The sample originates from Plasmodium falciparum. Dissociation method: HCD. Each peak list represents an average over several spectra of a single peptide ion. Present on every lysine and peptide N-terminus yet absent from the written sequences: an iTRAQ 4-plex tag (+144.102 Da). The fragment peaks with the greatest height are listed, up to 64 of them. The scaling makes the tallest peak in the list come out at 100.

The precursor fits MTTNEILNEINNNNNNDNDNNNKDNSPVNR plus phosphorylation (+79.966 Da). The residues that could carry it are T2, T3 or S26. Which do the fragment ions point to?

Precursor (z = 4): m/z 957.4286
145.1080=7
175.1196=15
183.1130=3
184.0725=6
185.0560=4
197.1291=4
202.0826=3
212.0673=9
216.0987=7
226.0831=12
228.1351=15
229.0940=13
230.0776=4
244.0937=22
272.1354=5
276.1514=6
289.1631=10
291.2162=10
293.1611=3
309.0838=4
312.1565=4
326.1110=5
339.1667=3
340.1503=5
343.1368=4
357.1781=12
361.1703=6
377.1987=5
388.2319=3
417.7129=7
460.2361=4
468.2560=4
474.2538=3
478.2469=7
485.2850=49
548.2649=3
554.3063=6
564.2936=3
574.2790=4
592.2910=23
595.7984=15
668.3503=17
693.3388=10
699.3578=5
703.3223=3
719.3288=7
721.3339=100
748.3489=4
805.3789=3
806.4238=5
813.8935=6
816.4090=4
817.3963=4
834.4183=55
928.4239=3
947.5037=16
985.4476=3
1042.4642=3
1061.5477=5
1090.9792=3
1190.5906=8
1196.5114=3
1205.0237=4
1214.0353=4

Ion(s) b4 at 592.2910, b5 at 721.3339 and b6 at 834.4183: match for S26, no match for T3. b4 at 592.2910, b5 at 721.3339 and b6 at 834.4183 will fit S26 but will not fit T2. The modification is located at S26, i.e. MTTNEILNEINNNNNNDNDNNNKDNS(ph)PVNR.

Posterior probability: 99%
Peak labels: b5 at 721.3339 | b6 at 834.4183 | y4 at 485.2850 | b4 at 592.2910 | internal NE at 244.0937 | y6-H3PO4 at 668.3503 | b7 at 947.5037 | internal LN at 228.1351 | y1 at 175.1196 | internal NN at 229.0940 | internal NEI at 357.1781 | internal NE-H2O at 226.0831 | y2 at 289.1631 | a5 at 693.3388 | b9 at 1190.5906 | b3 at 478.2469 | cleaved tag at 145.1080 | internal TN at 216.0987 | y5-H3PO4 at 554.3063 | b1 at 276.1514 | y13-H3PO4++ at 813.8935 | y11-H3PO4++ at 699.3578 | b8 at 1061.5477 | b2 at 377.1987 | a6 at 806.4238 | y2-NH3 at 272.1354 | b3-H2O at 460.2361 | internal ND at 230.0776 | y4-NH3 at 468.2560 | internal PV at 197.1291 | b4-H2O at 574.2790 | b6-NH3 at 817.3963 | internal NNN at 343.1368 | y11++ at 748.3489 | b6-H2O at 816.4090 | y15-H3PO4++ at 928.4239 | y16-H3PO4++ at 985.4476 | y17-H3PO4++ at 1042.4642 | internal NEI-H2O at 339.1667 | b5-H2O at 703.3223 | a4 at 564.2936 | y3 at 388.2319 | internal ND-CO at 202.0826